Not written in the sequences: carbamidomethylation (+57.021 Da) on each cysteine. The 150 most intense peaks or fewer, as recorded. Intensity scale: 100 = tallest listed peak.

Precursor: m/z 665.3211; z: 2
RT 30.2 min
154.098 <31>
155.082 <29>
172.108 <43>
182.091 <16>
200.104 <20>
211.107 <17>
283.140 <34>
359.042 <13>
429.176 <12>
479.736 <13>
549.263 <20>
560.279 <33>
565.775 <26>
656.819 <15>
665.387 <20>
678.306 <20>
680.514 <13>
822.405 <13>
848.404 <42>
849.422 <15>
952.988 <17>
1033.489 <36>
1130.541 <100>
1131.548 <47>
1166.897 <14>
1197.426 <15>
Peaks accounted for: 155.08 int. PG; 172.11 a2; 182.09 b2-H2O; 200.10 b2; 283.14 int. PGQ; 479.74 y8-H2O++; 549.26 y4; 565.78 y10++; 656.82 parent-NH3++; 678.31 y5; 848.40 y7; 1033.49 y9; 1130.54 y10; 1131.55 y10 13C
Proposed sequence: QAPGQGLEWMGR
Estimated confidence: probable, 90%
Competing matches: -
Mods: none
Theoretical neutral mass: 1328.6296 Da
Precursor error: -1.4 ppm
Intensity explained: 68%
Backbone bonds with an ion: 5 of 11
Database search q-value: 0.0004

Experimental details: The study asks how the CCCH zinc finger protein MD3 controls male gametocyte development in Plasmodium falciparum. Proximity labelling (BioID) of MD3 in gametocytes, followed by mass spectrometry of the biotinylated proteins, was used to map its interaction network. Sample details: organism: Plasmodium falciparum. Protease used: trypsin. Ions fragmented via HCD.